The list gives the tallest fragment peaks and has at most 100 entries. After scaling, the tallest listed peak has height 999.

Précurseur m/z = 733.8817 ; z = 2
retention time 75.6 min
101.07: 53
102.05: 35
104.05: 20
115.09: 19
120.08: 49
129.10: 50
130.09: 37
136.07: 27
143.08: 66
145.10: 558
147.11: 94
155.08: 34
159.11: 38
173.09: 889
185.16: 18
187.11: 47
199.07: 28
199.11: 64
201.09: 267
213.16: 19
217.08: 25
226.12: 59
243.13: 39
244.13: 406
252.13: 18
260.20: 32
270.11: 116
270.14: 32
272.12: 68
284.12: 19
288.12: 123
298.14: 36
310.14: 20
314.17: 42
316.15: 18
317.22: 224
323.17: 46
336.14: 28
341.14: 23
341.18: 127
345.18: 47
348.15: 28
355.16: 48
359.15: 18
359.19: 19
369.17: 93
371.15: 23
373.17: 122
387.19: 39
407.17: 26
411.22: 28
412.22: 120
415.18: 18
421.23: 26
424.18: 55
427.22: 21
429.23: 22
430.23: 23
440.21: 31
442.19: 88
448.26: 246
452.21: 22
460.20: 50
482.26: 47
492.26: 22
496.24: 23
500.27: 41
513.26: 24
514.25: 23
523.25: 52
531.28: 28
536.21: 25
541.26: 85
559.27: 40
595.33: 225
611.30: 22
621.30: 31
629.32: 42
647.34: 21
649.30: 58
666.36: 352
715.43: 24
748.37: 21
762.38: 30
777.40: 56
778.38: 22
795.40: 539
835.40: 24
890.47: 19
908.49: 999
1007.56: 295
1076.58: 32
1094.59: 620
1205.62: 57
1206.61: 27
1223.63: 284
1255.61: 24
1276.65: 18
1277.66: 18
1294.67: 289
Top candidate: TAAESVIEAFMGLK [confident, 99%]
Modified residues: none | Theoretical neutral mass: 1465.7487 Da | Error: +0.1 ppm | Intensity explained: 85% | Cleavages seen: 12 of 13 | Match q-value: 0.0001 | Protein match: Probable alpha-L-glutamate ligase (rimK, Q9KPT1) | Location: 158-171 | Species: Vibrio cholerae | Stretches of unproven order: T1-A2
Marked peaks:
immonium E: 102.05
immonium M: 104.05
internal AA-CO: 115.09
immonium F: 120.08
y(1)-H2O: 129.10
y(1)-NH3: 130.09
internal AA: 143.08
a(2): 145.10
y(1): 147.11
b(2)-H2O: 155.08
internal SV-CO: 159.11
b(2): 173.09
internal VI-CO: 185.16
internal SV: 187.11
internal ES-H2O: 199.07
internal AE: 201.09
internal VI: 213.16
internal ES: 217.08
b(3)-H2O: 226.12
internal IE: 243.13
b(3): 244.13
y(2): 260.20
internal AES-H2O: 270.11
internal AAE: 272.12
internal AES: 288.12
internal ESV-H2O: 298.14
internal IEA: 314.17
internal ESV: 316.15
y(3): 317.22
internal FMG: 336.14
a(4): 345.18
internal EAF: 348.15
b(4)-H2O: 355.16
internal AAES: 359.15
b(4): 373.17
internal AESV: 387.19
internal AFMG: 407.17
internal ESVI: 429.23
b(5)-H2O: 442.19
y(4): 448.26
b(5): 460.20
b(6)-H2O: 541.26
b(6): 559.27
y(5): 595.33
y(6): 666.36
y(7)-H2O: 777.40
y(7)-NH3: 778.38
y(7): 795.40
y(8)-H2O: 890.47
y(8): 908.49
y(9): 1007.56
y(10)-H2O: 1076.58
y(10): 1094.59
y(11)-H2O: 1205.62
y(11)-NH3: 1206.61
y(11): 1223.63
y(12)-H2O: 1276.65
y(12)-H2O isotope: 1277.66
y(12): 1294.67

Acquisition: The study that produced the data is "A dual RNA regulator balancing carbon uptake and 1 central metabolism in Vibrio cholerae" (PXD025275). Organism of origin: Vibrio cholerae O1 biovar El Tor str. N16961. Anti-FLAG co-immunoprecipitation from mid-log LB cultures; SP3 cleanup, reduction, alkylation, trypsin digestion; nanoLC on Acclaim PepMap C18 (50 cm) coupled to Q Exactive Plus; Proteome Discoverer SequestHT search. The enzyme used for digestion was trypsin. Note that the data were acquired on Q Exactive Plus with HCD fragmentation.